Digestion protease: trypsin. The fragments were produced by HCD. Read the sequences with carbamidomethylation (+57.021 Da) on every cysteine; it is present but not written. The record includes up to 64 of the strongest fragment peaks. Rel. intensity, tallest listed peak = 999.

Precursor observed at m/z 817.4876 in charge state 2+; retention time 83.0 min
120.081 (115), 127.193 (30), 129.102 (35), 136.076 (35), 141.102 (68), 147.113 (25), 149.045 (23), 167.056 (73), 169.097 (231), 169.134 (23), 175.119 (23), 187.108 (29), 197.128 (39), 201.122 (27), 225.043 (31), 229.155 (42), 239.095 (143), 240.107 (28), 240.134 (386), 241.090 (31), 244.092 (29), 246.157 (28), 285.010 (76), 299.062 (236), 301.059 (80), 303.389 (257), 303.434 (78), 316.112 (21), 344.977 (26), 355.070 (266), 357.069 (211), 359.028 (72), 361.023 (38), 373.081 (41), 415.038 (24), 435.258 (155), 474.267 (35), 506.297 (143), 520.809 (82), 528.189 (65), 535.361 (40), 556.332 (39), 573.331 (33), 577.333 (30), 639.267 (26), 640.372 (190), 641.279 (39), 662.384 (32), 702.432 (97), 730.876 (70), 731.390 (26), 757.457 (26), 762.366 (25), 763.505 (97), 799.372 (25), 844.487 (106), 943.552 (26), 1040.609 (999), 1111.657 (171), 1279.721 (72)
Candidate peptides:
1. QLIPAAPVSALVVEAR | 99%
Modifications: none | Chemical formula: C74H128N20O21 | Backbone bonds with an ion: 10 of 15 | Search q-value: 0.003 | Residues the ladder does not order: Q1-I3, P4-A5, A10-L11, V13-E14
Assigned peaks:
175.12: y1
240.13: int PAA
246.16: y2
435.26: b4-NH3
474.27: y4
506.30: b5-NH3
520.81: y10++
556.33: y11++
573.33: y5
577.33: b6-NH3
640.37: y13++
757.46: y7
844.49: y8
943.55: y9
1040.61: y10
1111.66: y11
1279.72: y13